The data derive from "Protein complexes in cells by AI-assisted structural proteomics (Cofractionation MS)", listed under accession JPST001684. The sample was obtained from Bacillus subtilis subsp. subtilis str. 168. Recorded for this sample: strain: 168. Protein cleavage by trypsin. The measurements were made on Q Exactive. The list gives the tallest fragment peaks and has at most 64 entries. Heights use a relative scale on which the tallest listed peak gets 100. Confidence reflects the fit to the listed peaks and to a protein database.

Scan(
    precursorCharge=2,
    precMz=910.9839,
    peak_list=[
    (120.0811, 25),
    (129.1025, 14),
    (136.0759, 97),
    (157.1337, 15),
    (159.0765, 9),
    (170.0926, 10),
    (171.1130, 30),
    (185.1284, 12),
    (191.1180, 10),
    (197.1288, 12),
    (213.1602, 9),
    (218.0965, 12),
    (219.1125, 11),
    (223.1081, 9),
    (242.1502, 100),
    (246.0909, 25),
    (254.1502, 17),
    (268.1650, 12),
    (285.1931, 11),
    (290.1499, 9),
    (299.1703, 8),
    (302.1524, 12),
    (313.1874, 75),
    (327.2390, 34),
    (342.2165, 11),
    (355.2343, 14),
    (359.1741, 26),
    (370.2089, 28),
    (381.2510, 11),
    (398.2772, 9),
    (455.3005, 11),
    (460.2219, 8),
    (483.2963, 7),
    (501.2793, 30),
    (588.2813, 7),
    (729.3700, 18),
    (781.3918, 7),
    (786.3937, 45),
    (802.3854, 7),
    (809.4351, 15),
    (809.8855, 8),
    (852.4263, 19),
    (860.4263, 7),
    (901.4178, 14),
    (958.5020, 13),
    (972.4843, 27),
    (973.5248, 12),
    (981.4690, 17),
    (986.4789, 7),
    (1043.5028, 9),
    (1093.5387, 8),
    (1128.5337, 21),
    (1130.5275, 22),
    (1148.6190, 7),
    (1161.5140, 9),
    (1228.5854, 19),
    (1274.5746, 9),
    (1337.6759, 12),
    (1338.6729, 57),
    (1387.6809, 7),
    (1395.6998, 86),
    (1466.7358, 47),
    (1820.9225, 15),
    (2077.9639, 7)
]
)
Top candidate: IGAIAGPLFEAFMEGAVK
Match probability: 0.99
Chemical formula: C85H133N19O23S; Calculated monoisotopic mass: 1819.9542 Da; Precursor error: -0.5 ppm; Share of listed intensity explained: 45%; Bonds covered: 9 of 17; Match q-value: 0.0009; Protein match: Acetyl-coenzyme A synthetase (acsA, P39062); Protein positions: 122-139; Taxon: Bacillus subtilis; Observed mass: 1819.953 Da
Identified fragments: 120.0811 (imm(F)), 129.1025 (y1-H2O), 171.1130 (b2), 242.1502 (b3), 268.1650 (int GPL), 313.1874 (int GAIA), 327.2390 (a4), 355.2343 (b4), 455.3005 (a6), 483.2963 (b6), 781.3918 (y7), 852.4263 (y8), 981.4690 (y9), 1128.5337 (y10), 1338.6729 (y12), 1395.6998 (y13), 1466.7358 (y14)